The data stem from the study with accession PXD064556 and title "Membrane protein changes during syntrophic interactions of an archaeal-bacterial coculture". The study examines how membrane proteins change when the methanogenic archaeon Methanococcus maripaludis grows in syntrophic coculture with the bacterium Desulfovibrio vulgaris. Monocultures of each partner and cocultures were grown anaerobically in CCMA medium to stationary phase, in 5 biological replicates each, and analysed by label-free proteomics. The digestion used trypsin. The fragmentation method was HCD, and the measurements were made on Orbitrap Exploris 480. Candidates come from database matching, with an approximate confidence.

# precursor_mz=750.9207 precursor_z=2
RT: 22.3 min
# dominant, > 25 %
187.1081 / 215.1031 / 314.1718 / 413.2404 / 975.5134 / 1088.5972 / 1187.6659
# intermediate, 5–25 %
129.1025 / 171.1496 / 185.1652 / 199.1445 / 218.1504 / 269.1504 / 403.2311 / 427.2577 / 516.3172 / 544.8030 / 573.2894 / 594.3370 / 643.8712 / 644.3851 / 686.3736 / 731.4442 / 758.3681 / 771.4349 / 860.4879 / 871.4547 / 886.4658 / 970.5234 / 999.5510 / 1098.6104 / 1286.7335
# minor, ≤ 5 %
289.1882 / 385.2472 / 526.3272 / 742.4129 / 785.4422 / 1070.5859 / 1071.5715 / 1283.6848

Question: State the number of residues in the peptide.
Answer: The peptide has 14 residues.

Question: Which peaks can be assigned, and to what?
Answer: 314.1718: b3, 1088.5972: y10, 215.1031: b2, 975.5134: y9, 413.2404: b4, 1187.6659: y11, 187.1081: a2, 594.3370: y11²⁺, 643.8712: y12²⁺, 860.4879: y8, 544.8030: y10²⁺, 731.4442: y7, 1098.6104: b10, 199.1445: int VV, 218.1504: y2, 403.2311: y4, 1286.7335: y12, 171.1496: int VV-CO, 427.2577: int VVID, 516.3172: y5, 526.3272: b5, 1071.5715: y10-NH3, 289.1882: y3, 385.2472: a4, 1070.5859: y10-H2O, 742.4129: precursor-NH3²⁺, 1283.6848: b12

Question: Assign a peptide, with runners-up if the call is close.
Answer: DVVVIDESKINAKA (prob. 99%)

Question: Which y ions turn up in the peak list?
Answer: y2, y3, y4, y5, y7, y8, y9, y10, y11 and y12.